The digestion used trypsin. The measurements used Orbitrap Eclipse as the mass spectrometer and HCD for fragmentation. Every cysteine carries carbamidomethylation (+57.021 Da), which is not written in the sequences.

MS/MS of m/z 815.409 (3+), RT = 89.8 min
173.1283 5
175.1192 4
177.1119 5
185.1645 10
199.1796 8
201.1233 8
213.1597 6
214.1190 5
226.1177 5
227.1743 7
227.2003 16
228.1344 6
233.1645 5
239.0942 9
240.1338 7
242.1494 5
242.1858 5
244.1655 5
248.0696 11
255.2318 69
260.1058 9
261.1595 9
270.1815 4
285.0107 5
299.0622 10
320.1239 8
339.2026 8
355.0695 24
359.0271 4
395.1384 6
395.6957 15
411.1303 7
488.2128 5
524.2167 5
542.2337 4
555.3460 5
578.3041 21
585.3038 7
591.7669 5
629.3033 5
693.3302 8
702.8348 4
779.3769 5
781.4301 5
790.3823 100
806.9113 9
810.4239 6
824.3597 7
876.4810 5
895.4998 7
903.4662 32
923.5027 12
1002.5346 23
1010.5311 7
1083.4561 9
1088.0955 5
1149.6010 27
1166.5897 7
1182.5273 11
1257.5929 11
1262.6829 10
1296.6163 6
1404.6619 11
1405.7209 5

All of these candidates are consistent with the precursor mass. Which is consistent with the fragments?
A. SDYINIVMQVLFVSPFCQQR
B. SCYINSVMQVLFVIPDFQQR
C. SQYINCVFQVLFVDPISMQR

Which one? B, SCYINSVMQVLFVIPDFQQR. In terms of matched b and y ions, the counts are 1 for A, 15 for B and 1 for C.

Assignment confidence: 0.99
Fragment assignments:
y1: 175.1192
int. VL-CO: 185.1645
int. VL: 213.1597
int. IN: 228.1344
int. LF-CO: 233.1645
b2: 248.0696
int. MQ: 260.1058
int. LF: 261.1595
y6^2: 395.6957
b3: 411.1303
int. PDFQ: 488.2128
b4: 524.2167
y4: 578.3041
y5: 693.3302
y6: 790.3823
b7: 824.3597
y7: 903.4662
y8: 1002.5346
b9: 1083.4561
y9: 1149.6010
b10: 1182.5273
y10: 1262.6829